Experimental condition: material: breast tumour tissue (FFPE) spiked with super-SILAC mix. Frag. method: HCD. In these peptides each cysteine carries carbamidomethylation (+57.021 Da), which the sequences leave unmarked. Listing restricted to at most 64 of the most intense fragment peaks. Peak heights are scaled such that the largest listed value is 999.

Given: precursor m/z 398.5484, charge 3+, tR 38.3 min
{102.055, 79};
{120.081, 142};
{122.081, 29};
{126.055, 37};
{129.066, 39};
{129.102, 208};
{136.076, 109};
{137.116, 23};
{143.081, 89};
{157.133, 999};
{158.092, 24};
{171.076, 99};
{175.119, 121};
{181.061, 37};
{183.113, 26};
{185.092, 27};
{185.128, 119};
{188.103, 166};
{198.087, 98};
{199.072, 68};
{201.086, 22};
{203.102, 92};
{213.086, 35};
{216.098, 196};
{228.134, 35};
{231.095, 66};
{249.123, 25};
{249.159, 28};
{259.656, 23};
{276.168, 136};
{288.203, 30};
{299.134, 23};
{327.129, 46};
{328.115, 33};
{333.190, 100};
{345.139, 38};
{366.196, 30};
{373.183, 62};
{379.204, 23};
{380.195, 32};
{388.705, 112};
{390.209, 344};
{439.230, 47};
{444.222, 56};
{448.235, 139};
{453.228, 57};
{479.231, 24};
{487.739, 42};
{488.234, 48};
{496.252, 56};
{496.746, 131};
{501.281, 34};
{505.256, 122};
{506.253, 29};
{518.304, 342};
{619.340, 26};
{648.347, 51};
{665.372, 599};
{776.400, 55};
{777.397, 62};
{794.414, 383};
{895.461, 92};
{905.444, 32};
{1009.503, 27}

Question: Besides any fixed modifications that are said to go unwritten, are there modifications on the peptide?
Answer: No modification to report.

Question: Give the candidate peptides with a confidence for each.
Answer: AINTEFKNTR
Conf.: confident

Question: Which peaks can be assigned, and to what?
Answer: 175.119 = y1, 276.168 = y2, 390.209 = y3, 518.304 = y4, 259.656 = y4²⁺, 665.372 = y5, 333.190 = y5²⁺, 794.414 = y6, 895.461 = y7, 448.235 = y7²⁺, 1009.503 = y8, 505.256 = y8²⁺, 185.128 = b2, 158.092 = y1-NH3, 373.183 = y3-NH3, 501.281 = y4-NH3, 648.347 = y5-NH3, 776.400 = y6-H2O, 388.705 = y6-H2O²⁺, 439.230 = y7-H2O²⁺, 496.252 = y8-H2O²⁺, 496.746 = y8-NH3²⁺, 157.133 = a2, 188.103 = NT-CO internal, 198.087 = NT-H2O internal, 203.102 = TE-CO internal, 213.086 = TE-H2O internal, 216.098 = NT internal, 228.134 = IN internal, 231.095 = TE internal, 327.129 = NTE-H2O internal, 345.139 = NTE internal, 102.055 = imm(E), 120.081 = imm(F)